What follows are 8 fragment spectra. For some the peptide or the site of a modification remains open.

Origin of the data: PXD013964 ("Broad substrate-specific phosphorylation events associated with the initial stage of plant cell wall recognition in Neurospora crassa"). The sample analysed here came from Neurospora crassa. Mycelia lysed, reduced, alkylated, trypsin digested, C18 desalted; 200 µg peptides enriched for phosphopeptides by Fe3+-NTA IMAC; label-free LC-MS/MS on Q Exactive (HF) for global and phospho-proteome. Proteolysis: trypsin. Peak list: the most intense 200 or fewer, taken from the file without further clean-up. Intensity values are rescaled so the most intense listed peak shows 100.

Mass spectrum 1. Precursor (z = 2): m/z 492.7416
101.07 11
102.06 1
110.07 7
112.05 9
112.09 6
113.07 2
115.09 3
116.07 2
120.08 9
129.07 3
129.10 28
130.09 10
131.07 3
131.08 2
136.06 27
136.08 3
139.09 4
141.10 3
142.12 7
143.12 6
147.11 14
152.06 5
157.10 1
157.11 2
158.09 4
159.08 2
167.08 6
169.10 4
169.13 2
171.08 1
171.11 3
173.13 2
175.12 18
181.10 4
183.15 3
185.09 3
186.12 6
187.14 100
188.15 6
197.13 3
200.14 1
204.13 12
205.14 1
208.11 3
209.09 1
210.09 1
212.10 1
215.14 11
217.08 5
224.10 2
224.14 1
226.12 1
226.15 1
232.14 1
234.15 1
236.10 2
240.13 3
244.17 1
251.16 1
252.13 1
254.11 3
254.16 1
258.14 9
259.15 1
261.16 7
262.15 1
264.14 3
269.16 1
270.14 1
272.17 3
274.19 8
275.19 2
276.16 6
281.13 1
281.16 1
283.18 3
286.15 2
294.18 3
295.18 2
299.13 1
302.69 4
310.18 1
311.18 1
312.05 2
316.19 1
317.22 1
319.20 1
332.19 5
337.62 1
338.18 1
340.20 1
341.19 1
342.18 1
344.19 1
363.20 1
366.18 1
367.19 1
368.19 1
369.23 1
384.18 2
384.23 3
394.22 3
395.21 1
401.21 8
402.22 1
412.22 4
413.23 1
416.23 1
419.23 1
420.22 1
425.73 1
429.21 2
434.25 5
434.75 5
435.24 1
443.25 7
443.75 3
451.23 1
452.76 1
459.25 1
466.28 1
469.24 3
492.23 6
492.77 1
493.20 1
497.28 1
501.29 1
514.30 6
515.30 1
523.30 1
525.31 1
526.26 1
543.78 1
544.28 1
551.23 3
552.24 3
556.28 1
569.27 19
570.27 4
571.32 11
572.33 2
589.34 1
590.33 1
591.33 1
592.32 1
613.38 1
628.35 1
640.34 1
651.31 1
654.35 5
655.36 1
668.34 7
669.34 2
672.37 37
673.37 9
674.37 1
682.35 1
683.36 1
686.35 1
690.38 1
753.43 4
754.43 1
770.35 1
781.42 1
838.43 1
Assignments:
y_1-H2O 129.10
y_1-NH3 130.09
y_1 147.11
y_2-H2O 186.12
a_2 187.14
a_2 13C 188.15
b_2-H2O 197.13
y_2 204.13
y_2 13C 205.14
b_2 215.14
y_3 261.16
b_3 316.19
y_4 332.19
y_5-H3PO4 401.21
y_5-H3PO4 13C 402.22
y_6-H3PO4 514.30
y_6-H3PO4 13C 515.30
y_7-H3PO4 571.32
y_7-H3PO4 13C 572.33
y_8-H3PO4 672.37
y_8-H3PO4 13C 673.37
y_8 770.35
Putative peptide: TITGLS(ph)AGGK 98%
Chemical formula: C38H70N11O17P; Species: Neurospora crassa

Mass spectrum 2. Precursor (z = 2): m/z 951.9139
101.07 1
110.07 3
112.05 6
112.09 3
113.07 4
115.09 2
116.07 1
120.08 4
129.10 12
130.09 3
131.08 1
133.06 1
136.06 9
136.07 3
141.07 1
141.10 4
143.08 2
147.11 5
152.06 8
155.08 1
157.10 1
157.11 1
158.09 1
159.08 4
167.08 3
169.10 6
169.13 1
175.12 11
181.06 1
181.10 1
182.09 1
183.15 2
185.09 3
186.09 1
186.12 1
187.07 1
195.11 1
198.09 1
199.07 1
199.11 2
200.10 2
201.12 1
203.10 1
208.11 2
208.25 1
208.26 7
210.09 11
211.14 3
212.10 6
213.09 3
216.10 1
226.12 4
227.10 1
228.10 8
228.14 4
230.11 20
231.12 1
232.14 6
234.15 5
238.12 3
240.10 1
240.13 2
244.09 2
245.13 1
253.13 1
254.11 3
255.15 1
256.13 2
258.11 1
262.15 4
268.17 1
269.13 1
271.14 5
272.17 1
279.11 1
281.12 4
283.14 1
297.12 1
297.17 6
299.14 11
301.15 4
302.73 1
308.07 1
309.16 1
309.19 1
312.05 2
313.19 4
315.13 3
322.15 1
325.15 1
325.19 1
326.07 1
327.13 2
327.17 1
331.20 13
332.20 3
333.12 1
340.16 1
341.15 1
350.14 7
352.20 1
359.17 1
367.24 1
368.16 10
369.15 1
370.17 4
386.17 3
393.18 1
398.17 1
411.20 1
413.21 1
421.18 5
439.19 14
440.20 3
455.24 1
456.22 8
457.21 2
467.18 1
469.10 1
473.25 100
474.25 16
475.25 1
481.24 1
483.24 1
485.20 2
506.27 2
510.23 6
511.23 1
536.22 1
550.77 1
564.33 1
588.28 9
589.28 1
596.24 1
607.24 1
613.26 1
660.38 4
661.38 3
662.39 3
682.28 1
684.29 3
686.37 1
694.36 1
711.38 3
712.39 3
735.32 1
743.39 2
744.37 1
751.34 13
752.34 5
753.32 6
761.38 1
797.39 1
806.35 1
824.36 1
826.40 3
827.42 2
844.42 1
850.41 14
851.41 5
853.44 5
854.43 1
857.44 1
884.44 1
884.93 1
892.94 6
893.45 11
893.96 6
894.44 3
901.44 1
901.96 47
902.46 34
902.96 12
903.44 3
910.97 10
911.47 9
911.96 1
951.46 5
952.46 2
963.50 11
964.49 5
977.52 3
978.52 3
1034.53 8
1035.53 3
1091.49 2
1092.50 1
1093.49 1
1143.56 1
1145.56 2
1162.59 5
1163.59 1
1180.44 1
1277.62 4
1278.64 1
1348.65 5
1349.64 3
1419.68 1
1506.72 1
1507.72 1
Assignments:
Q immonium 101.07
R-NH3 immonium 112.09
a_2 131.08
Y immonium 136.07
b_2-H2O 141.07
y_1-H2O 157.11
y_1-NH3 158.09
b_2 159.08
y_1 175.12
internal ASA-H2O 212.10
b_3-H3PO4 228.10
internal ASA 230.11
internal ASA 13C 231.12
y_2-NH3 245.13
internal AAD 258.11
y_2 262.15
b_4-H3PO4 299.14
internal ASAA 301.15
b_3-H2O 308.07
internal QAL 313.19
internal ADQ 315.13
b_3 326.07
internal DPN 327.13
y_3-NH3 359.17
b_5-H3PO4 386.17
y_4-H2O 455.24
y_4-NH3 456.22
b_6-H3PO4 457.21
y_4 473.25
y_4 13C 474.25
y_4 13C2 475.25
y_5 588.28
y_5 13C 589.28
y_6 751.34
y_6 13C 752.34
y_7 850.41
y_7 13C 851.41
y_8 963.50
y_9 1034.53
y_10-NH3 1145.56
y_10 1162.59
y_10 13C 1163.59
y_11 1277.62
y_12 1348.65
y_13 1419.68
y_14 1506.72
y_14 13C 1507.72
Putative peptide: ASS(ph)ASAADQALVYDPNSR 85%; else AS(ph)SASAADQALVYDPNSR 10%
The fragments leave the site open.
Chemical formula: C75H120N23O33P; Species: Neurospora crassa

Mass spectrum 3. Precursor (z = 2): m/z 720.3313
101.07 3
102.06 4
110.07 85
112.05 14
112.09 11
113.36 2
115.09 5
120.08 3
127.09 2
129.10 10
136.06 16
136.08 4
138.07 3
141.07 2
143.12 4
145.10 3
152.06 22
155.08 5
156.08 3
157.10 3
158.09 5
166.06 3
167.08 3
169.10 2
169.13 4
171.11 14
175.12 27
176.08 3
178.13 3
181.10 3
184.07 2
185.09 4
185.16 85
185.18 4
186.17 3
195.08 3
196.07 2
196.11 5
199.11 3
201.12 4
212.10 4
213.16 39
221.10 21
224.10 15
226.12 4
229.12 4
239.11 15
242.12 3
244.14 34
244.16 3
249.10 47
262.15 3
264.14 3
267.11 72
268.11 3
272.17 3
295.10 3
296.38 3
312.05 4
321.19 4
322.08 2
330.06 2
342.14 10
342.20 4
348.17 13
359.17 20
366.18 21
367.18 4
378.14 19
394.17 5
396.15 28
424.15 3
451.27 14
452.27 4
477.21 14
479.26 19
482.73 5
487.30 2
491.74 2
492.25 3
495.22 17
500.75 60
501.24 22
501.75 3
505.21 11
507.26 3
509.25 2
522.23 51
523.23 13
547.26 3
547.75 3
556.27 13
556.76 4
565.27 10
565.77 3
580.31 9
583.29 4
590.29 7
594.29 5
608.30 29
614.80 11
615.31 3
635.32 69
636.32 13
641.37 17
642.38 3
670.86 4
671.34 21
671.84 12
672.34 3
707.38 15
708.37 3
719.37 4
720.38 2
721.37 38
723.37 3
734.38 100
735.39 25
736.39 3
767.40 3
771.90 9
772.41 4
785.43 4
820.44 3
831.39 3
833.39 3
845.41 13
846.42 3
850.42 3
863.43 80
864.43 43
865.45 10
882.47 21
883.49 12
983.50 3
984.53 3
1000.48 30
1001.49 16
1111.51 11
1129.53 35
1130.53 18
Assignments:
E immonium 102.06
H immonium 110.07
R-NH3 immonium 112.09
Y immonium 136.08
y_1-NH3 158.09
y_1 175.12
a_2 185.16
a_2 13C 186.17
internal VE-CO 201.12
b_2 213.16
internal VE 229.12
internal EH-CO 239.11
y_2-H3PO4 244.14
internal EH-H2O 249.10
internal EH 267.11
internal EH 13C 268.11
b_3 342.20
internal VEH-H2O 348.17
y_3-H3PO4 359.17
internal VEH 366.18
internal VEH 13C 367.18
internal EHE-H2O 378.14
internal EHE 396.15
a_4 451.27
a_4 13C 452.27
b_4 479.26
internal VEHE 495.22
y_8-H3PO4++ 500.75
y_8-H3PO4++ 13C 501.24
y_4-H3PO4 522.23
y_9-H3PO4++ 565.27
y_9-H3PO4++ 13C 565.77
a_5 580.31
b_5-H2O 590.29
b_5 608.30
y_10-H3PO4++ 614.80
y_10-H3PO4++ 13C 615.31
y_5-H3PO4 635.32
y_5-H3PO4 13C 636.32
prec-H3PO4++ 671.34
prec-H3PO4++ 13C 671.84
prec-H3PO4++ 13C2 672.34
y_6-H3PO4 734.38
y_6-H3PO4 13C 735.39
y_6-H3PO4 13C2 736.39
y_7-H3PO4 863.43
y_7-H3PO4 13C 864.43
y_8-H3PO4 1000.48
y_8-H3PO4 13C 1001.49
y_9-H3PO4 1129.53
y_9-H3PO4 13C 1130.53
Putative peptide: IVEHEVIYDS(ph)R 99%
Chemical formula: C60H95N16O23P; Species: Neurospora crassa

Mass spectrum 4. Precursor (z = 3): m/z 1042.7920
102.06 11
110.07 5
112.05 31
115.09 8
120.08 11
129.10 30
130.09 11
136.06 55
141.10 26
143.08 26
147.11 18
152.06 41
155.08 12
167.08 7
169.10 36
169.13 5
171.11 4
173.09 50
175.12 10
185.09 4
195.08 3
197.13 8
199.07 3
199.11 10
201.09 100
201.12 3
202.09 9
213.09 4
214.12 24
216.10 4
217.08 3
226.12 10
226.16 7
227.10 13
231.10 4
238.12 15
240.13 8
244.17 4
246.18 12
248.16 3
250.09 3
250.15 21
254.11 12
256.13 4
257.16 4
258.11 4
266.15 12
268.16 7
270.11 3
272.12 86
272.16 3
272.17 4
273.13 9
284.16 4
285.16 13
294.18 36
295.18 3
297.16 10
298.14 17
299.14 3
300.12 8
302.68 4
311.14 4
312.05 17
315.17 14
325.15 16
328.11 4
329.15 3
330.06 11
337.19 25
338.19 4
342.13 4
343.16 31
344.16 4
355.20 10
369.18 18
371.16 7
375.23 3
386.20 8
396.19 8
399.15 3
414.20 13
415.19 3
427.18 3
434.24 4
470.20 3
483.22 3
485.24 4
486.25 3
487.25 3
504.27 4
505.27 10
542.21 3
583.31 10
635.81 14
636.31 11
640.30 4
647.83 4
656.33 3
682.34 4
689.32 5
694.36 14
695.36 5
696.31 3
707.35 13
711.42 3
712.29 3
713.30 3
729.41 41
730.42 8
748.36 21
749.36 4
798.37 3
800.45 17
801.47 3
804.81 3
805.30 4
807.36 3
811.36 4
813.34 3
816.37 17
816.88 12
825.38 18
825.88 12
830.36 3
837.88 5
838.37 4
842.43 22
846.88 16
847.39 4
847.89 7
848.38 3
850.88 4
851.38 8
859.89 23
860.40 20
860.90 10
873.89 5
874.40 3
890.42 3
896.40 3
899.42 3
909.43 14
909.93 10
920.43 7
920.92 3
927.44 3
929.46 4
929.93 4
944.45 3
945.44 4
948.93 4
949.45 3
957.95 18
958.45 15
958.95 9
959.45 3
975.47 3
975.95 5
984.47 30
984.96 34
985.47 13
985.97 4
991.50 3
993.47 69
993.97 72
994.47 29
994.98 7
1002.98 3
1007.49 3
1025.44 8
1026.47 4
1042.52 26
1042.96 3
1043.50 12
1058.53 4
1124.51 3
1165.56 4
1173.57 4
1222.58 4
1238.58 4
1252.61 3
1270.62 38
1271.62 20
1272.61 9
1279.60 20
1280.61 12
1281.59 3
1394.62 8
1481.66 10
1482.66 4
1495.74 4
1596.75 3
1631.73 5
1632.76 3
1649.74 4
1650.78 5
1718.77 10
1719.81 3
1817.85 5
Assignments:
E immonium 102.06
y_1-H2O 129.10
y_1-NH3 130.09
y_1 147.11
a_2 173.09
b_2 201.09
b_2 13C 202.09
internal AAA 214.12
y_2 246.18
b_3-H2O 254.11
internal AAD 258.11
b_3 272.12
b_3 13C 273.13
internal AAAA 285.16
internal EAP 298.14
internal EAP 13C 299.14
a_4 315.17
b_4-H2O 325.15
internal AAAD 329.15
internal PKE-H2O 337.19
internal PKE-H2O 13C 338.19
internal PDE 342.13
b_4 343.16
b_4 13C 344.16
internal PKE 355.20
y_3 375.23
a_5 386.20
b_5-H2O 396.19
b_5 414.20
internal EEAP 427.18
b_6 485.24
y_4-H2O 486.25
y_4 504.27
internal PDEEA 542.21
internal PKEEV 583.31
y_11++ 635.81
y_11++ 13C 636.31
y_6 729.41
y_6 13C 730.42
y_14-H3PO4++ 748.36
y_7 800.45
b_9 830.36
y_16-NH3++ 896.40
y_9 1058.53
y_10 1173.57
y_11-H2O 1252.61
y_11 1270.62
y_11 13C 1271.62
y_14-H3PO4 1495.74
Putative peptide: AEAAAADTEVTNSSNTGS(ph)VPDEEAPKEEVK 75%; else something unlisted 25%

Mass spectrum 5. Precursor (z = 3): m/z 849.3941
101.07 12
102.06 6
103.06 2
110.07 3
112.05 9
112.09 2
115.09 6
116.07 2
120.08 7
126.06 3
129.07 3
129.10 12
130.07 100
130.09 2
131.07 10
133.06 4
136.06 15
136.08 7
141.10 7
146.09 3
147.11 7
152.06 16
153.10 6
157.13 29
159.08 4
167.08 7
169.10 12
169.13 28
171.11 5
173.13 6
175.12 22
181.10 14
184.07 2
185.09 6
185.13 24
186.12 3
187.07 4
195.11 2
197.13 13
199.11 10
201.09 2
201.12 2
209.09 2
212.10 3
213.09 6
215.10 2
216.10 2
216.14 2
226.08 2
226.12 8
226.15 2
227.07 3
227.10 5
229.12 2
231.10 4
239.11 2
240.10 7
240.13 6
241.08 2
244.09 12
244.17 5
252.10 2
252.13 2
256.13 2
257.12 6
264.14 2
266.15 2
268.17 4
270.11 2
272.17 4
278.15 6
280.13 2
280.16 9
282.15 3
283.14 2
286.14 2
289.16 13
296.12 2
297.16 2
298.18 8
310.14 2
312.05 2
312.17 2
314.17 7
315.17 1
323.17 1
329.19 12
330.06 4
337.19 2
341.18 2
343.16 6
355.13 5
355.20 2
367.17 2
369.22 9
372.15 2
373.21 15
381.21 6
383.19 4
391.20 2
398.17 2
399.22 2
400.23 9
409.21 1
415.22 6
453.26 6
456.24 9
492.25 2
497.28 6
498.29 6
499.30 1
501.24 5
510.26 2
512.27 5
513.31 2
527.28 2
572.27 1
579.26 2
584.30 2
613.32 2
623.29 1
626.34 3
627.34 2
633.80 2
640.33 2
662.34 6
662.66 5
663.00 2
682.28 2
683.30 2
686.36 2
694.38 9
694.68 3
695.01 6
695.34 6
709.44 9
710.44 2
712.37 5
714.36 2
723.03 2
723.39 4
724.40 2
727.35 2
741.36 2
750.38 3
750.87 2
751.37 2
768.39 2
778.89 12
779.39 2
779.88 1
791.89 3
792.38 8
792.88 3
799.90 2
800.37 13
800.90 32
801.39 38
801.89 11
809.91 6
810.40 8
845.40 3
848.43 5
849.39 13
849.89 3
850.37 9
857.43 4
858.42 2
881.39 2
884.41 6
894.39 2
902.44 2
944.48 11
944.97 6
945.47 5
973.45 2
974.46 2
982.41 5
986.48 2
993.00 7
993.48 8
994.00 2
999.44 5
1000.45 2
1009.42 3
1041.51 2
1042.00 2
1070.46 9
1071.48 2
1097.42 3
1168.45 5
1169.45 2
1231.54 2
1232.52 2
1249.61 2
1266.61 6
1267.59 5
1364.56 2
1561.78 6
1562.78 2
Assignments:
Q immonium 101.07
E immonium 102.06
y_1-H2O 129.10
y_1-NH3 130.09
y_1 147.11
a_2 157.13
b_2 185.13
b_3 314.17
y_3-H2O 355.20
y_3 373.21
b_4 415.22
y_4-H3PO4 456.24
b_5 512.27
y_5-H3PO4 527.28
y_6-H3PO4 584.30
b_6 613.32
y_13-H3PO4++ 633.80
y_6 682.28
b_7-H2O 694.38
prec+++ 849.39
y_9-H3PO4 884.41
y_10-H3PO4 999.44
y_10 1097.42
y_11 1168.45
y_11 13C 1169.45
y_13-H3PO4 1266.61
Putative peptide: ALETPTVVDQQPVADGDQGAT(ph)PEK 99%
Chemical formula: C104H169N28O44P; Species: Neurospora crassa

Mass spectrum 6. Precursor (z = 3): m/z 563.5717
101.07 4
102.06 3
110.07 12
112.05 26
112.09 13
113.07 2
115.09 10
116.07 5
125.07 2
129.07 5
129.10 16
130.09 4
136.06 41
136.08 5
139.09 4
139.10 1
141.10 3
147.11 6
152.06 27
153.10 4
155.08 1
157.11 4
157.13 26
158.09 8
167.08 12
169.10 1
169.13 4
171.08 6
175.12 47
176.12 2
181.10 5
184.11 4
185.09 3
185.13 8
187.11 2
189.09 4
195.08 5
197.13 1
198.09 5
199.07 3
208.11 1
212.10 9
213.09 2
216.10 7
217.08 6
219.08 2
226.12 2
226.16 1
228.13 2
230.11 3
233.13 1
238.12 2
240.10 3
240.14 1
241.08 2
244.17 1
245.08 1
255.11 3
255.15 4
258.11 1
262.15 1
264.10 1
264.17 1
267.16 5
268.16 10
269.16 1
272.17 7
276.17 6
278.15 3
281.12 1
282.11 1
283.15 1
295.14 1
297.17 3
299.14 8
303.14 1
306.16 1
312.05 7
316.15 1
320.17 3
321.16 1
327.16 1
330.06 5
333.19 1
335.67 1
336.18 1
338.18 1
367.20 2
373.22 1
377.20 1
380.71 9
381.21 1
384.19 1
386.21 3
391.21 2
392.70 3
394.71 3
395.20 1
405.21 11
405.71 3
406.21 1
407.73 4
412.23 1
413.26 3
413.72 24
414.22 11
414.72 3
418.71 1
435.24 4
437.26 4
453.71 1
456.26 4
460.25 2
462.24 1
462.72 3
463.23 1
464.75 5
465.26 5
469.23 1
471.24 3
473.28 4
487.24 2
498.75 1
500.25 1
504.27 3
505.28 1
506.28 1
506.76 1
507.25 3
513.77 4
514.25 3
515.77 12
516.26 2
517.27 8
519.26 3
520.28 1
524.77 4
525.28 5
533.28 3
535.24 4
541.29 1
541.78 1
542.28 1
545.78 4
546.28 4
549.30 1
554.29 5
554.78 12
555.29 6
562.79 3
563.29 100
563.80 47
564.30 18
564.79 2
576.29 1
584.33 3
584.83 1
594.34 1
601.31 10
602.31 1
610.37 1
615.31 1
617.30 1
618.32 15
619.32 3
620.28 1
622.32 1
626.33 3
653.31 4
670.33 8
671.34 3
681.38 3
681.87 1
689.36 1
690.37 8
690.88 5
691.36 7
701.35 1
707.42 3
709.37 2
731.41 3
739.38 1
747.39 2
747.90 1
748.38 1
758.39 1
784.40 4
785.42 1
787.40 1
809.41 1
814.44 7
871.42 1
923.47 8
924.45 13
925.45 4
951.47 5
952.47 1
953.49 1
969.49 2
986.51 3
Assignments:
Q immonium 101.07
E immonium 102.06
R-NH3 immonium 112.09
y_1-H2O 157.11
y_1-NH3 158.09
y_1 175.12
y_1 13C 176.12
a_2 189.09
b_2-H2O 199.07
b_2 217.08
y_2 276.17
b_3 316.15
y_3 405.21
y_3 13C 406.21
y_4 504.27
y_4 13C 505.28
y_5-NH3 615.31
y_6-H2O 701.35
Putative peptide: TDVQEES(ph)TSQVETR 35%; else TDVQEESTS(ph)QVETR 30%; else TDVQEEST(ph)SQVETR 25%
The fragments leave the site open.
Species: Neurospora crassa

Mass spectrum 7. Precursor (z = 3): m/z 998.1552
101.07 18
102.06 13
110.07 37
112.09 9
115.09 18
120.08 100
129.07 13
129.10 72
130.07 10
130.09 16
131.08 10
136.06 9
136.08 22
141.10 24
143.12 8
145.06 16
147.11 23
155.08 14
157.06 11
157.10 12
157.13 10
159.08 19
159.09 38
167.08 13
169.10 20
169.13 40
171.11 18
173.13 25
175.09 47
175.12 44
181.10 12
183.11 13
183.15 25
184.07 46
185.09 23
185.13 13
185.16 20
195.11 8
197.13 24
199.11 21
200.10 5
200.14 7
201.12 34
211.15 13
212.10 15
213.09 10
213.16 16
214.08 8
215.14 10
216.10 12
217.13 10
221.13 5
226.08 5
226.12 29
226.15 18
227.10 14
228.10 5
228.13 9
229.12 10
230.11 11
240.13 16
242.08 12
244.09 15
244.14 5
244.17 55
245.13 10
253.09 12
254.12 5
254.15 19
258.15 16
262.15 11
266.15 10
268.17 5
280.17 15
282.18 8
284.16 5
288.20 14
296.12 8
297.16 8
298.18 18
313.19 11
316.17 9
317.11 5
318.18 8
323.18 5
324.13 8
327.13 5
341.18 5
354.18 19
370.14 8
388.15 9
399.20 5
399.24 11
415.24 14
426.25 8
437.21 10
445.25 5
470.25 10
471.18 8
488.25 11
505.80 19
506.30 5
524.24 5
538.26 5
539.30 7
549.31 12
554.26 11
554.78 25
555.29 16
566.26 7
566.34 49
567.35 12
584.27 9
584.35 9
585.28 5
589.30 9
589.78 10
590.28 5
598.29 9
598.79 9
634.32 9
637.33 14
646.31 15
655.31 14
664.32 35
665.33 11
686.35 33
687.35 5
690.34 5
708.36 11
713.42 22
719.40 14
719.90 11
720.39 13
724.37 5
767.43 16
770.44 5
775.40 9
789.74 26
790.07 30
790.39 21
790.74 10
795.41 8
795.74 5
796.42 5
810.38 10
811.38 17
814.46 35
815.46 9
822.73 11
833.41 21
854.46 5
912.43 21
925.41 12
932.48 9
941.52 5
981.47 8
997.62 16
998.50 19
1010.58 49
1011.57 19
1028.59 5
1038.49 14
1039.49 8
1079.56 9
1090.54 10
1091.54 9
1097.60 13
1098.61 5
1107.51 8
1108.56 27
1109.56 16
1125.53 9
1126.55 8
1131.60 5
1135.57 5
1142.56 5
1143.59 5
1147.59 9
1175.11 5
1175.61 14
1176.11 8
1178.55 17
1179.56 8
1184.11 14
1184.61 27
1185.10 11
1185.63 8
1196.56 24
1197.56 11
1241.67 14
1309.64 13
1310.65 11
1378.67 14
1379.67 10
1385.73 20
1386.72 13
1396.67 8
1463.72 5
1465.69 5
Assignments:
H immonium 110.07
R-NH3 immonium 112.09
F immonium 120.08
y_1-H2O 129.10
y_1-NH3 130.09
b_2 145.06
y_1 147.11
y_3-H3PO4++ 157.10
internal GAT-H2O 212.10
y_2-H2O 226.15
internal GAT 230.11
internal SLG-H2O 240.13
b_3-H2O 242.08
internal DGA 244.09
y_2 244.17
internal SLG 258.15
internal SPV-H2O 266.15
internal PVT-H2O 280.17
internal SPV 284.16
internal PVT 298.18
y_3-H3PO4 313.19
b_4 317.11
internal AHD 324.13
b_5-H2O 370.14
b_5 388.15
internal LAHD 437.21
internal PVTF 445.25
b_6-H2O 471.18
y_9-H3PO4++ 505.80
y_10-H3PO4++ 549.31
b_12-H2O++ 554.26
y_9++ 554.78
y_9++ 13C 555.29
y_5-H3PO4 566.34
y_5-H3PO4 13C 567.35
b_7-H2O 584.27
y_10-H2O++ 589.30
b_13-H2O++ 589.78
b_13-H2O++ 13C 590.28
y_10++ 598.29
b_13++ 598.79
y_5-H2O 646.31
b_8-H2O 655.31
y_5 664.32
y_5 13C 665.33
y_6-H3PO4 713.42
b_9 810.38
y_6 811.38
y_7-H3PO4 814.46
y_7-H3PO4 13C 815.46
y_16-H2O++ 833.41
y_7 912.43
b_10 925.41
y_9-H3PO4 1010.58
b_11 1038.49
b_11 13C 1039.49
y_9-H2O 1090.54
y_9-H2O 13C 1091.54
b_12-H2O 1107.51
y_9 1108.56
y_9 13C 1109.56
b_13-H2O 1178.55
b_13 1196.56
b_13 13C 1197.56
y_12-H3PO4 1241.67
b_14 1309.64
b_14 13C 1310.65
b_15-H2O 1378.67
b_15-H2O 13C 1379.67
y_14-H3PO4 1385.73
y_14-H3PO4 13C 1386.72
b_15 1396.67
y_14-H2O 1465.69
Putative peptide: GSDGATLAHDLSALSLGSGSSPVTFPRS(ph)PK 99%
Chemical formula: C125H203N36O47P; Species: Neurospora crassa

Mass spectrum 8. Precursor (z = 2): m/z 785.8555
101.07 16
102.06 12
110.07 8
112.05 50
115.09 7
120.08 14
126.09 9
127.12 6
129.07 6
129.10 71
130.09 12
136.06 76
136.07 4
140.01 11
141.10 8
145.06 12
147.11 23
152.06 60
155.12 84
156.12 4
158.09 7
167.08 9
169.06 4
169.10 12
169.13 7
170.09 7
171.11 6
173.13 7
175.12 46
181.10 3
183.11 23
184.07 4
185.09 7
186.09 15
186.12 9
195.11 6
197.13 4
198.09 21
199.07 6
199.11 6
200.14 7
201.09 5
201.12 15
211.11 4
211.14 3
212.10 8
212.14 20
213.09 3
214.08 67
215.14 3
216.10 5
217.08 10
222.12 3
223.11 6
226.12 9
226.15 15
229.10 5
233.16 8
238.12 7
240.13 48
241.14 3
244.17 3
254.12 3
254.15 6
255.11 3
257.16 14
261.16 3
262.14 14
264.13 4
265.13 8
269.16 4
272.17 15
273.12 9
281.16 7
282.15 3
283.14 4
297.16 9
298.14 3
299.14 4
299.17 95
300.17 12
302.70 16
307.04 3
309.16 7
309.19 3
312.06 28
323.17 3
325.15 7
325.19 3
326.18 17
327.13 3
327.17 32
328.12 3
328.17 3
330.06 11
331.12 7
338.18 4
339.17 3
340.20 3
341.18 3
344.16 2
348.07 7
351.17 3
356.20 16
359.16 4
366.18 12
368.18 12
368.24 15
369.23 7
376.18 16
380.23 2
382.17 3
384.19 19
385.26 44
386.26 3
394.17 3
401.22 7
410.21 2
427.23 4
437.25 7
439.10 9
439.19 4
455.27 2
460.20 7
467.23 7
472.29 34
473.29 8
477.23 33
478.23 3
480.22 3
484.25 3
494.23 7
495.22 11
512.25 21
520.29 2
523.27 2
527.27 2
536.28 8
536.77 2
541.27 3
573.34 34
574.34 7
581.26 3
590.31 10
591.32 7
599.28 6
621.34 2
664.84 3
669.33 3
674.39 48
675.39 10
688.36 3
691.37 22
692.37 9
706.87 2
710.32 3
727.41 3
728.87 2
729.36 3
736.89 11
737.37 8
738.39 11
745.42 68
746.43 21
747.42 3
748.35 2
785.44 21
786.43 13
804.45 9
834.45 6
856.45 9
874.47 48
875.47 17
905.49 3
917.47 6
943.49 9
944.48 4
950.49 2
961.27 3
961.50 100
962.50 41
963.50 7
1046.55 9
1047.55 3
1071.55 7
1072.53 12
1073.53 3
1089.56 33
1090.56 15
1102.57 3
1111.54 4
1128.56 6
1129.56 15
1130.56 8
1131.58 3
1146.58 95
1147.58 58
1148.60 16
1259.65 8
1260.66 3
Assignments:
Q immonium 101.07
E immonium 102.06
b_2 145.06
y_1-NH3 158.09
y_1 175.12
b_3-H3PO4 214.08
internal GQS-H2O 255.11
internal GQS 273.12
internal IGQ 299.17
internal IGQ 13C 300.17
b_3 312.06
b_4-H3PO4 327.17
b_4-H3PO4 13C 328.17
b_5-H3PO4 384.19
y_3 385.26
y_3 13C 386.26
y_4-NH3 455.27
y_4 472.29
y_4 13C 473.29
b_6-H3PO4 512.25
y_10-H2O++ 536.28
y_10-H2O++ 13C 536.77
y_5 573.34
b_7-H3PO4 599.28
y_13-H3PO4++ 664.84
y_6 674.39
y_6 13C 675.39
y_7-H2O 727.41
y_7 745.42
y_7 13C 746.43
y_7 13C2 747.42
y_8-H2O 856.45
y_8 874.47
y_8 13C 875.47
y_9-H2O 943.49
y_9-H2O 13C 944.48
y_9 961.50
y_9 13C 962.50
y_9 13C2 963.50
y_10-H2O 1071.55
y_10-NH3 1072.53
y_10-NH3 13C 1073.53
y_10 1089.56
y_10 13C 1090.56
y_11-NH3 1129.56
y_11-NH3 13C 1130.56
y_11 1146.58
y_11 13C 1147.58
y_12 1259.65
y_12 13C 1260.66
Putative peptide: SGS(ph)IGQSEATTSPLR 90%; else S(ph)GSIGQSEATTSPLR 5%
The fragments leave the site open.
Chemical formula: C60H104N19O28P; Species: Neurospora crassa